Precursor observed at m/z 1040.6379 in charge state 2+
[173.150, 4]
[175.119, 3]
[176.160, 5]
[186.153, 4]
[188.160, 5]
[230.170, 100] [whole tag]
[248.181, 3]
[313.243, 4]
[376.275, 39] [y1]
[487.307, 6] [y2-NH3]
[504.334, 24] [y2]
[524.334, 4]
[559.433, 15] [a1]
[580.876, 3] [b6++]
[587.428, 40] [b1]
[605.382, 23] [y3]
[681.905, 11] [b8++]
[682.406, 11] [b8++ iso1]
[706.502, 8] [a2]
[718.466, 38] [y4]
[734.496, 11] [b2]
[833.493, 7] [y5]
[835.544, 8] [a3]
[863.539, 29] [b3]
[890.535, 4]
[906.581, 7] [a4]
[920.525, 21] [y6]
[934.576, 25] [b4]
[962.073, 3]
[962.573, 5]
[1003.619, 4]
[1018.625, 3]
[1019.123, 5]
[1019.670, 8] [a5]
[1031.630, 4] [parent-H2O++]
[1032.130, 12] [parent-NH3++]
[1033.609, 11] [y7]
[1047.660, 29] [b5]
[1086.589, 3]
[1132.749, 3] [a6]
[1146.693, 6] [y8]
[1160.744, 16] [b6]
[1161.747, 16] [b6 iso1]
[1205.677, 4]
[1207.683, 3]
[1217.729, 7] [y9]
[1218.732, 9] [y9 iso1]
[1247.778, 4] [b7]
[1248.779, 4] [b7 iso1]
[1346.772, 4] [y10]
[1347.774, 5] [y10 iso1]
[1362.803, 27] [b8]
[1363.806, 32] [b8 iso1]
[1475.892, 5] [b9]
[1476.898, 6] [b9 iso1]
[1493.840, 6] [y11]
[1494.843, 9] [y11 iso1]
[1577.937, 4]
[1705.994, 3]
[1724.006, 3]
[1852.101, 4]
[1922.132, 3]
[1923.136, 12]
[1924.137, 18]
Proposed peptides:
* [+229.1629]-K[+229.1629]FEALISDLTQK[+229.1629], near certain, 99%
Elemental formula: C87[13C]12H165N18[15N]3O26
Monoisotopic mass: 2079.2548 Da
Error: +3.1 ppm
Matched intensity: 85%
Cleavages seen: 11 of 11
Precursor neutral mass: 2079.261 Da

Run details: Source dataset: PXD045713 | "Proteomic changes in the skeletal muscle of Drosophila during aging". Organism of origin: Drosophila melanogaster. Sample conditions: run type: fraction series; strain: w1118; material: thorax (skeletal muscle), male; mixed conditions: age 1 week and 8 weeks; fraction: 11. Proteins were subjected to digestion with trypsin. Spectra were recorded on Orbitrap Fusion using HCD fragmentation.